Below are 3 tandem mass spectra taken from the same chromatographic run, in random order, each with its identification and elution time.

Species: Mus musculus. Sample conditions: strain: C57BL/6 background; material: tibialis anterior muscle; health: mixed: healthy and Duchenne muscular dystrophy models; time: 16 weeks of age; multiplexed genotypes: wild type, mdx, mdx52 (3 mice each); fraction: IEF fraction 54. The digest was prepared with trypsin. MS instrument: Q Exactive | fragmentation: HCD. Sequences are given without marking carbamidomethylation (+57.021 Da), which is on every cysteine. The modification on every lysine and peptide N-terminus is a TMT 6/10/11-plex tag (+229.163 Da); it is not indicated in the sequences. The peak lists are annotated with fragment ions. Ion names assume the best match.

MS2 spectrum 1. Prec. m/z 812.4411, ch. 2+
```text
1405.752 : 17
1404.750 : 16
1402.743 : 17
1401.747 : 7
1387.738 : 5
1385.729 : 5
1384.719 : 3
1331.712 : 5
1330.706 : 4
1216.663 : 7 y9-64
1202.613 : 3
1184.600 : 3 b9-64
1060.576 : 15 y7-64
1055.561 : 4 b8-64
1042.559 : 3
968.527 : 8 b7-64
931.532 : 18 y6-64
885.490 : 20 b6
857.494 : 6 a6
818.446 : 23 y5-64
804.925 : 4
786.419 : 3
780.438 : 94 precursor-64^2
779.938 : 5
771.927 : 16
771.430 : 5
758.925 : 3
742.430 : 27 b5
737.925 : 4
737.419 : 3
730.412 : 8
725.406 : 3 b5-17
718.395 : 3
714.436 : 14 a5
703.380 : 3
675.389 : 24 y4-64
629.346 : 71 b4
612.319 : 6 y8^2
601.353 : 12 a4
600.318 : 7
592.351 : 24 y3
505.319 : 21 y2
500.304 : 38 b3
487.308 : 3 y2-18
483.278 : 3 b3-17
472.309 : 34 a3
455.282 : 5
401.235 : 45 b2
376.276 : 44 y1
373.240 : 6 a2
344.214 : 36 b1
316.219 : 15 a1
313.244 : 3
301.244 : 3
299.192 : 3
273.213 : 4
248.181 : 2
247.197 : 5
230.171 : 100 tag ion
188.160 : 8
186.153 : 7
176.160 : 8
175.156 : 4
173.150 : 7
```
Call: NGVEIE[+14.0157]M[+15.9949]SEK
Estimated confidence: 90%
Recorded at 35.0 min

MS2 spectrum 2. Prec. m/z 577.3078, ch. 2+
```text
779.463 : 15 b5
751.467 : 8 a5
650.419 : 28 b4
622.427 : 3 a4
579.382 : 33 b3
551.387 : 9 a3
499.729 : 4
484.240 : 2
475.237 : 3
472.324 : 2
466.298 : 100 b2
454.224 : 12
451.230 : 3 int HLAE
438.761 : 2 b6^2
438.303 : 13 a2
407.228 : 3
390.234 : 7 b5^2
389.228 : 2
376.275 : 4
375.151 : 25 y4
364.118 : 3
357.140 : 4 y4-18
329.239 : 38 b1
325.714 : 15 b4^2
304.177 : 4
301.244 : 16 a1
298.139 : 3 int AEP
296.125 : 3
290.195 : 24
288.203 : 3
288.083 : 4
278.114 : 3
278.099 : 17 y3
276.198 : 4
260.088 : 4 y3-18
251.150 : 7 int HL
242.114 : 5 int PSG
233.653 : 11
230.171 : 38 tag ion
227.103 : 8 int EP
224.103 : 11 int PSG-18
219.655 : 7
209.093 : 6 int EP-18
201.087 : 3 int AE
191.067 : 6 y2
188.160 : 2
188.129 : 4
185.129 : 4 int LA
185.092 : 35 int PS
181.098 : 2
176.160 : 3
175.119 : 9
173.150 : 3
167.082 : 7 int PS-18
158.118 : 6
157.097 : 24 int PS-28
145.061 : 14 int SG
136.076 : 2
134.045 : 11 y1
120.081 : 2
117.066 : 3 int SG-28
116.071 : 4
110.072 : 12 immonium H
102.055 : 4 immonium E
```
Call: VHLAEPSGD
Estimated confidence: 99%
Recorded at 30.7 min

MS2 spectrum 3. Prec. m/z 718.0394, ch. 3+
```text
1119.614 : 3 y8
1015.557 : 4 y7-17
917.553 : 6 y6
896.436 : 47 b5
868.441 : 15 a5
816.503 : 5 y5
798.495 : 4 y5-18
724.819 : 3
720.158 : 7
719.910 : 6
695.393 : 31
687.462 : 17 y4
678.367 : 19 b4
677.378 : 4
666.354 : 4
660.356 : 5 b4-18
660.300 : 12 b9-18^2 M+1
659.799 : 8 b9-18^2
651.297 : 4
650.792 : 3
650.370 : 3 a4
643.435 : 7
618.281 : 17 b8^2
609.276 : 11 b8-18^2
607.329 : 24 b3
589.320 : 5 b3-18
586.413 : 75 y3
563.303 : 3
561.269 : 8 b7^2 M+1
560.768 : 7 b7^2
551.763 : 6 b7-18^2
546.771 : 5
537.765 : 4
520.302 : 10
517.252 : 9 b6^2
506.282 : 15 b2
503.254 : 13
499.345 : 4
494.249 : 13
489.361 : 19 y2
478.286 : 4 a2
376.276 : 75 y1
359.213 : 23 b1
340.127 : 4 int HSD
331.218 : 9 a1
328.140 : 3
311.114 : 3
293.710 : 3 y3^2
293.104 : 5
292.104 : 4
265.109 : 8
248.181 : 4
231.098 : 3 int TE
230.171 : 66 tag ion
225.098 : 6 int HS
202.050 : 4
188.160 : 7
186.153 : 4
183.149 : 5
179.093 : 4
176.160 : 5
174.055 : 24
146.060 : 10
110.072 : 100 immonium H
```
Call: EFTAW[+31.9898]HSDTETPLK
Estimated confidence: 90%
Recorded at 40.9 min